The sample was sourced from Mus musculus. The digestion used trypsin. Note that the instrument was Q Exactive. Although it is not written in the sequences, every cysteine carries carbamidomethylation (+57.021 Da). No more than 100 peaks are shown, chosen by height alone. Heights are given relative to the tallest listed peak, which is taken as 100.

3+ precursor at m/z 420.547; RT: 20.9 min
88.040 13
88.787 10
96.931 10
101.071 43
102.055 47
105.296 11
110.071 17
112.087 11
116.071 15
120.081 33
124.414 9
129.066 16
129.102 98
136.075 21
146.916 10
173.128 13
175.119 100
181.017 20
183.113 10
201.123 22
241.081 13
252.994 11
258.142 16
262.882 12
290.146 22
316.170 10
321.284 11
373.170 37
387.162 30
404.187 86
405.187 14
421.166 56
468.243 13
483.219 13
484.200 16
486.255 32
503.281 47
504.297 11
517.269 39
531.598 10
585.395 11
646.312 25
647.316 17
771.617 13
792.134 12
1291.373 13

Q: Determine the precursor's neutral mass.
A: Applying (m/z − 1.00728) × 3 yields 1258.619 Da.

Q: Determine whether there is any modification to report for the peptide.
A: No modifications to list.

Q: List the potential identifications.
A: KEDLQELNDR
Match confidence: almost certain
Not ruled out: none

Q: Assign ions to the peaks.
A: [(175.12, "y1"), (404.19, "y3"), (102.06, "imm(E)"), (101.07, "imm(Q)"), (517.27, "y4"), (373.17, "b3"), (486.26, "b4"), (387.16, "y3-NH3"), (646.31, "y5"), (290.15, "y2"), (647.32, "y5 13C"), (258.14, "b2"), (405.19, "y3 13C"), (88.04, "imm(D)"), (468.24, "b4-H2O"), (112.09, "imm(R-NH3)")]

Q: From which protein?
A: Prelamin-A/C (Lmna, P48678), residues 32 to 41.